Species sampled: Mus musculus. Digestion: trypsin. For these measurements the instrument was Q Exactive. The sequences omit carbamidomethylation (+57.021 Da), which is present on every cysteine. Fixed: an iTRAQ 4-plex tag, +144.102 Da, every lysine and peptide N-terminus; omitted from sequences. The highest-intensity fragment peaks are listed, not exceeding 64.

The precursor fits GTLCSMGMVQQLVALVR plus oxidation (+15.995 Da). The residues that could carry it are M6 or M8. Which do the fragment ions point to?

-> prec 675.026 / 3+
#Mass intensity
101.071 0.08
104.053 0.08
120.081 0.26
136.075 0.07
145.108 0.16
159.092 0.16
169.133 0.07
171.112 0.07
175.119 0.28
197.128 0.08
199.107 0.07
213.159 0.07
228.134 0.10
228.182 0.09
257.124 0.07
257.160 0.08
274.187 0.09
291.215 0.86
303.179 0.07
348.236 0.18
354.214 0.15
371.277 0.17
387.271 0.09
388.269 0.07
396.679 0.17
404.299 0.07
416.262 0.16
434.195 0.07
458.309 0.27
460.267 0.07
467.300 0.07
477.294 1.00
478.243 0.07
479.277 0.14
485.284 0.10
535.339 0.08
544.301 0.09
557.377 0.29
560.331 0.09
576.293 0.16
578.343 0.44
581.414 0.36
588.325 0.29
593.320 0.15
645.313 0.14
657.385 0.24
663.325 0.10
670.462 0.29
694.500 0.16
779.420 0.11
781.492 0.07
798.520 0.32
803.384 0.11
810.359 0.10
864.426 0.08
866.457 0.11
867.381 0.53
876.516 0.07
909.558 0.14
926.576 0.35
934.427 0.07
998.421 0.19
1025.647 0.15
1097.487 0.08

M6 is the modified position, so the peptide reads GTLCSM(+15.99)GMVQQLVALVR. Ion evidence (b(6) at 810.359 and b(7) at 867.381) fits M6, not M8.

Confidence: almost certain, 99%
Peak assignments: 175.119 is y(1), 274.187 is y(2), 387.271 is y(3), 458.309 is y(4), 557.377 is y(5), 670.462 is y(6), 798.520 is y(7), 926.576 is y(8), 1025.647 is y(9), 303.179 is b(2), 416.262 is b(3), 576.293 is b(4), 663.325 is b(5), 810.359 is b(6), 867.381 is b(7), 998.421 is b(8), 1097.487 is b(9), 257.160 is y(2)-17, 781.492 is y(7)-17, 909.558 is y(8)-17, 645.313 is b(5)-18, 803.384 is b(7)-64, 934.427 is b(8)-64, 388.269 is a(3), 101.071 is immonium Q, 104.053 is immonium M, 145.108 is whole tag